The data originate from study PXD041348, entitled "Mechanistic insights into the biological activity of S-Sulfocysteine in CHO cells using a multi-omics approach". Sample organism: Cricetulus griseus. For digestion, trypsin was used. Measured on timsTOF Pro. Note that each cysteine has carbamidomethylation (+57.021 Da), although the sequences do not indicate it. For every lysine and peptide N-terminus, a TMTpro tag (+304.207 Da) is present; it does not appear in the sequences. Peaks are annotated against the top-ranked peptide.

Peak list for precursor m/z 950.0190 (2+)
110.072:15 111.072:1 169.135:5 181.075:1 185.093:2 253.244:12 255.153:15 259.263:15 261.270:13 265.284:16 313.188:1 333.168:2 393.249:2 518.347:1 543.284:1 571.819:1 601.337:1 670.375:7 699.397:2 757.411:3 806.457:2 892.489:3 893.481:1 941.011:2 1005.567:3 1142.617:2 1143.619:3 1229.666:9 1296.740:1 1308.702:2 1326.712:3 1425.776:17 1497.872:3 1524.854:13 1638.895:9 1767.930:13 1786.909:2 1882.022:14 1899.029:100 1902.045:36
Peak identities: 670.375 y6, 757.411 y7, 892.489 b5, 1005.567 b6, 1142.617 b7, 571.819 b7++, 1229.666 b8, 1326.712 b9, 1425.776 b10, 1524.854 b11, 1638.895 b12, 1767.930 b13, 1308.702 b9-H2O, 941.011 parent-H2O++, 1899.029 parent, 313.188 int(VVN), 110.072 H immonium
Ranked matches:
- LNLSCIHSPVVNEL, 99%
Modified residues: only the fixed ones
Elemental formula: C77[13C]7H140N20[15N]2O25S
Monoisotopic mass: 1898.0256 Da
Error: -1.1 ppm
Matched intensity: 57%
Bonds covered: 9 of 13
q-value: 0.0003
Termini: one end was not made by the enzyme
Order not fixed by the main ion series: L1-C5